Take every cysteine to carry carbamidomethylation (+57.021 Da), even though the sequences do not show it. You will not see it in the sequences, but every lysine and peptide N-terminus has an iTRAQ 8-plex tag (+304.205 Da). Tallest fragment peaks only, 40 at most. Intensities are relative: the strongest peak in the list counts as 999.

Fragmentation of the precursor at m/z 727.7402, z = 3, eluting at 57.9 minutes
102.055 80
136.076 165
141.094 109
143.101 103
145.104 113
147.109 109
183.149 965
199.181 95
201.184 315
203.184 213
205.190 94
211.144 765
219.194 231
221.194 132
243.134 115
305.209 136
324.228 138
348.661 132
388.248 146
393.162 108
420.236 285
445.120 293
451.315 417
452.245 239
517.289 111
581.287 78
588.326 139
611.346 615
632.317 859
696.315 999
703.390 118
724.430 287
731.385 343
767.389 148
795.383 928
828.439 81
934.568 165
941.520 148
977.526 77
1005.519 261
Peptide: M[Oxidation]EDVPLLEPLICK
Reliability: 0.99
Modifications: oxidation on M1; Formula: C83[13C]14H165N21[15N]2O28S2; Precursor mass error: -2.7 ppm; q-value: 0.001
Matched peaks:
* 102.055 = immonium E
* 305.209 = whole tag
* 324.228 = internal PLL
* 451.315 = y1
* 452.245 = b1
* 517.289 = b2-CH4SO
* 581.287 = b2
* 611.346 = y2
* 632.317 = b3-CH4SO
* 696.315 = b3
* 724.430 = y3
* 731.385 = b4-CH4SO
* 767.389 = a4
* 795.383 = b4
* 828.439 = b5-CH4SO
* 934.568 = y5
* 941.520 = b6-CH4SO
* 977.526 = a6
* 1005.519 = b6

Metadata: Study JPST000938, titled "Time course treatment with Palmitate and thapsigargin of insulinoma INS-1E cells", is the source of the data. Species of origin: Rattus rattus. Proteolysis was carried out with trypsin. Fragmentation: HCD; instrument: LTQ Orbitrap Velos.